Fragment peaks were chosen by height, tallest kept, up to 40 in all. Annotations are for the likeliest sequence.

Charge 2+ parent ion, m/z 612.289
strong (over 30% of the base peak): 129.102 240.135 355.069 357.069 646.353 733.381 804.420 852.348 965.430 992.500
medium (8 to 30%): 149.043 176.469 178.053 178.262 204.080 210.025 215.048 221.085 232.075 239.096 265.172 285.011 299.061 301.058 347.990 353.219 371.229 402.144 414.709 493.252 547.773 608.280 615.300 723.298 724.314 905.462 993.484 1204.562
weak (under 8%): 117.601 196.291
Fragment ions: 646.353: y_6, 733.381: y_7 +S, 804.420: y_8 +A, 905.462: y_9 +T, 992.500: y_10 +S, 232.075: b_2 +AC[+57.0215], 402.144: b_4-18, 204.080: a_2
Match: AC[+57.0215]STASPLSSSR
How sure: very likely
Modified residues: carbamidomethylation on C2 | Chemical formula: C47H82N16O20S | Theoretical neutral mass: 1222.5612 Da | Intensity explained: 26% | Backbone bonds with an ion: 5 of 11 | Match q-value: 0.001 | Stretches of unproven order: A1-C2, P7-R12

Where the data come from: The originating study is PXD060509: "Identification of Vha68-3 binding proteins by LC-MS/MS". Organism: Drosophila melanogaster. HA-tag immunoprecipitation from transfected S2 cells; SDS-PAGE, in-gel trypsin digestion, StageTip desalting; Easy-nLC 1200 C18 nanoLC, Orbitrap Fusion Lumos DDA with HCD; label-free quantification. Sample details: strain: S2 cell line; material: cells; extract: anti-HA immunoprecipitate, in-gel digest. Proteins were cut into peptides with trypsin. The peptides were measured on Orbitrap Fusion Lumos. Charge deconvolution was applied to those fragments whose charge was readable.